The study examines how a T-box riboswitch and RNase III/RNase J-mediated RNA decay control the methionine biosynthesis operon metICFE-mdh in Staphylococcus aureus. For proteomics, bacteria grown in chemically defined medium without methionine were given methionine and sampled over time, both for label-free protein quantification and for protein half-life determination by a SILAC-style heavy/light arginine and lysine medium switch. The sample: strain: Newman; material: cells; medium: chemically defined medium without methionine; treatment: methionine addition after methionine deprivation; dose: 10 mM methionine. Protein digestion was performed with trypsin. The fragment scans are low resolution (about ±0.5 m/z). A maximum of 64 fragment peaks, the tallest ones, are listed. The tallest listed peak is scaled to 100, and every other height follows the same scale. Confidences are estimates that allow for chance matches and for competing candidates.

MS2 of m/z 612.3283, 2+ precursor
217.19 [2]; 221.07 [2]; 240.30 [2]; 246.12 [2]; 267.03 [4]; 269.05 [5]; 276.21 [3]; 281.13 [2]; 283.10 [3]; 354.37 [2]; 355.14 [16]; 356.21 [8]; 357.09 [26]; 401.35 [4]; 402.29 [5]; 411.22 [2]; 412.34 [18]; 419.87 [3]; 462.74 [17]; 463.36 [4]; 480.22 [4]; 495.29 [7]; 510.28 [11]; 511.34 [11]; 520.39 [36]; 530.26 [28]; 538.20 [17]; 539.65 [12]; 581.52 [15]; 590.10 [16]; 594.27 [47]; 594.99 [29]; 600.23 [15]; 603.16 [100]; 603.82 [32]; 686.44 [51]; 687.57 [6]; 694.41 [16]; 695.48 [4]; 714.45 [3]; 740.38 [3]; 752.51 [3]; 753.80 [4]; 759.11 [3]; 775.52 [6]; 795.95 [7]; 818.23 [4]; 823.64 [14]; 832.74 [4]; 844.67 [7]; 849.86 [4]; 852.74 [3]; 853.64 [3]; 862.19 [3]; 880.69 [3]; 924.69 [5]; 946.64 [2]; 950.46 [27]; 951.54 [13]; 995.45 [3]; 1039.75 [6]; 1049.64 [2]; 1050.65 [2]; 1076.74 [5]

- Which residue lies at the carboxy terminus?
  Residue: arginine (R).

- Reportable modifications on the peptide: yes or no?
  No modification to report.

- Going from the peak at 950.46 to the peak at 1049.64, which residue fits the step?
  With a residue mass of 99.07, valine (V) matches the gap of 99.18.

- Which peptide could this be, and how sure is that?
  * AIDTHGVGAGAVR (prob. 99%)

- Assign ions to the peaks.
  401.35  b4
402.29  y4
412.34  y9++
462.74  y10++
510.28  a5
511.34  y11-H2O++
520.39  y11++ or b5-H2O
530.26  y6
538.20  b5
603.16  parent-H2O++
686.44  y8
687.57  y8 isotope
694.41  b7
695.48  b7 isotope
823.64  y9
950.46  b11
951.54  b11 isotope
1049.64  b12

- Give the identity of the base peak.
  Assignment for m/z 603.16: parent-H2O++, i.e. the whole peptide after loss of water.

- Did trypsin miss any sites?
  None present.